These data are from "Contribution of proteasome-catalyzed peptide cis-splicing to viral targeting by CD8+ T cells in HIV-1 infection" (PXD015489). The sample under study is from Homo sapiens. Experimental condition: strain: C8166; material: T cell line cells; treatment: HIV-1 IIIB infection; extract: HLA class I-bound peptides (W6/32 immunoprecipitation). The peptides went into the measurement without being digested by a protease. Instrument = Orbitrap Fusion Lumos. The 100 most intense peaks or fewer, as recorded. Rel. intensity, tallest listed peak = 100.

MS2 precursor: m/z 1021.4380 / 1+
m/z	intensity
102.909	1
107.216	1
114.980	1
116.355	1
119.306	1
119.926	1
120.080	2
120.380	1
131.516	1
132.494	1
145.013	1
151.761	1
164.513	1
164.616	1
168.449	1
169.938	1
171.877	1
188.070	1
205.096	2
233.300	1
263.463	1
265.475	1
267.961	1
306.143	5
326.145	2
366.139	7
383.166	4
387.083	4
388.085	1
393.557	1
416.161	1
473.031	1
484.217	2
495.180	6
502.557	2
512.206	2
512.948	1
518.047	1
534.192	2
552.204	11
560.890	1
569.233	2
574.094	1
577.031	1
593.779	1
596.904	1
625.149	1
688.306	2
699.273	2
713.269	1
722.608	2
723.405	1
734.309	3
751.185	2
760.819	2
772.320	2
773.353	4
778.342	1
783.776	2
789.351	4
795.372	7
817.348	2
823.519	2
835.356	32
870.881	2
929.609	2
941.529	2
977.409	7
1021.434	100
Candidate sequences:
1. [-17.0265]-QDREGFTW, secure, 99%
Mods: cyclisation to pyroglutamate on the N-terminus
Formula: C46H60N12O15
Theoretical neutral mass: 1020.4301 Da
Precursor error: +0.6 ppm
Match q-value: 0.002
Source protein: Lethal(2) giant larvae protein homolog 1 (LLGL1, Q15334)
Location: 561-568
Species: Homo sapiens
Neutral mass: 1020.431 Da
Order not fixed by the main ion series: Q1-D2
Assigned peaks:
120.080: immonium F
205.096: y(1)
306.143: y(2)
383.166: b(3)
484.217: a(4)
495.180: b(4)-NH3
512.206: b(4)
552.204: b(5)-NH3
569.233: b(5)
699.273: b(6)-NH3
778.342: y(6)-NH3
789.351: a(7)
795.372: y(6)
817.348: b(7)
1021.434: p